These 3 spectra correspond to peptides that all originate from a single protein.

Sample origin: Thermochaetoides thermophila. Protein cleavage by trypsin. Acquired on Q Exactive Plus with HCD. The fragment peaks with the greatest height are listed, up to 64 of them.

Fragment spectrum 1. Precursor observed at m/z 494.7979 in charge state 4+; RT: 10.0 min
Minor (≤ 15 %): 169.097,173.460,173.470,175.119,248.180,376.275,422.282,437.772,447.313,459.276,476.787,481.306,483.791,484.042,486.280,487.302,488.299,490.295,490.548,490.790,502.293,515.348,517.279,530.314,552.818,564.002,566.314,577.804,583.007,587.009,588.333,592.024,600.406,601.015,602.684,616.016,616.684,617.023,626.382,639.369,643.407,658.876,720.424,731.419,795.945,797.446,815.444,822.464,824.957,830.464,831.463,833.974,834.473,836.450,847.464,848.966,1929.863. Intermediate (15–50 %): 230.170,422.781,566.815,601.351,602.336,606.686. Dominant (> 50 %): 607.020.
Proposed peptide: (+229.16)-GTEK(+229.16)EEAIQK(+229.16)R
Assignment confidence: very strong
Fragment annotation: y1+ (175.119), y5++ (422.781), y6++ (487.302), y9+++ (530.314), y10+++ (564.002), b3+ (517.279), b4++ (437.772), b5++ (502.293), b6++ (566.815), b7++ (602.336), b8++ (658.876), b10+++ (601.351), y2-NH3+ (515.348), y3-NH3+ (643.407), precursor-H2O++++ (490.295), intact tag (230.170), precursor-H2O++++ isotope (490.548)

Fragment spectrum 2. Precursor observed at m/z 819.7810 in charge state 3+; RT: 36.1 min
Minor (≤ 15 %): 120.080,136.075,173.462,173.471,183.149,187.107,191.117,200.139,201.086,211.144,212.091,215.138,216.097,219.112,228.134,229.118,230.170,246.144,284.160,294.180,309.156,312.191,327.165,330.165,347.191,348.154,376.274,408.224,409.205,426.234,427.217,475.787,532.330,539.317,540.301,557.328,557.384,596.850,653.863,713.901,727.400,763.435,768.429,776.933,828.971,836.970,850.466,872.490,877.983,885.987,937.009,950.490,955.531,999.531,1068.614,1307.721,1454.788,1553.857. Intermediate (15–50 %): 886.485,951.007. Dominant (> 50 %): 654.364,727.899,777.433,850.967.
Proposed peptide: (+229.16)-AYK(+229.16)ELEDFVFAEPLTNL
Assignment confidence: very strong
Fragment annotation: y2+ (246.144), y3+ (347.191), y5+ (557.328), b4++ (475.787), b5++ (532.330), b6++ (596.850), b7+ (1307.721), b7++ (654.364), b8+ (1454.788), b8++ (727.899), b9+ (1553.857), b9++ (777.433), b10++ (850.967), b11++ (886.485), b12++ (951.007), b13++ (999.531), y2-H2O+ (228.134), y2-NH3+ (229.118), y3-NH3+ (330.165), y5-H2O+ (539.317), y5-NH3+ (540.301), b9-H2O++ (768.429), int(PL-CO) (183.149), int(FA-CO) (191.117), int(AE) (201.086), int(PL) (211.144), int(LT) (215.138), int(TN) (216.097), int(FA) (219.112), int(PLT-H2O) (294.180), int(PLT) (312.191), int(FAE) (348.154), int(PLTN) (426.234), Imm-F (120.080), Imm-Y (136.075), intact tag (230.170)

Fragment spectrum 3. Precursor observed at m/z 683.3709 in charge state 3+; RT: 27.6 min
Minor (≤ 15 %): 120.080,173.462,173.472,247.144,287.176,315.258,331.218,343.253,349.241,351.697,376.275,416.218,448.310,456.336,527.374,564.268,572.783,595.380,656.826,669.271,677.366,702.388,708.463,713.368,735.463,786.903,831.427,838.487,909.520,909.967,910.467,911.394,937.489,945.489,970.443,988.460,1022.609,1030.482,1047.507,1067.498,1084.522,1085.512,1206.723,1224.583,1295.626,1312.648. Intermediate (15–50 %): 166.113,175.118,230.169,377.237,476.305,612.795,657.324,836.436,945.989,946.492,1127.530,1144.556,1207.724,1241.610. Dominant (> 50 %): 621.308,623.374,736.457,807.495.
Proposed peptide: (+229.16)-FVFIAPPSEEELERR
Assignment confidence: very strong
Fragment annotation: y1+ (175.118), y2+ (331.218), y2++ (166.113), y4++ (287.176), y5+ (702.388), y5++ (351.697), y6+ (831.427), y6++ (416.218), y8+ (1047.507), y9+ (1144.556), y9++ (572.783), y10+ (1241.610), y10++ (621.308), y11+ (1312.648), y11++ (656.826), y12++ (713.368), y13++ (786.903), y14++ (836.436), b1+ (377.237), b2+ (476.305), b3+ (623.374), b4+ (736.457), b5+ (807.495), b14++ (937.489), y8-NH3+ (1030.482), y9-NH3+ (1127.530), y9-NH3++ (564.268), y10-NH3+ (1224.583), y10-NH3++ (612.795), y11-NH3+ (1295.626), a1+ (349.241), a2+ (448.310), a3+ (595.380), a4+ (708.463), precursor-H2O+++ (677.366), int(VF) (247.144), int(PPSEEE) (669.271), Imm-F (120.080), intact tag (230.169), y11++ isotope (657.324)
Likely interfering peptide: (+229.16)-LLAGYIEK(+229.16) (2+), giving y1+ (376.275), b2+ (456.336), b3+ (527.374), y5+ (838.487), y6+ (909.520), y7+ (1022.609)

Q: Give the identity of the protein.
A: Guanylate kinase (CTHT_0035690, G0S705, Chaetomium thermophilum).

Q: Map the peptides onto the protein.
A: FVFIAPPSEEELERR (123-137), GTEKEEAIQKR (142-152), AYKELEDFVFAEPLTNL (181-197).

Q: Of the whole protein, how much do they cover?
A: 43 of 197 residues covered (22%).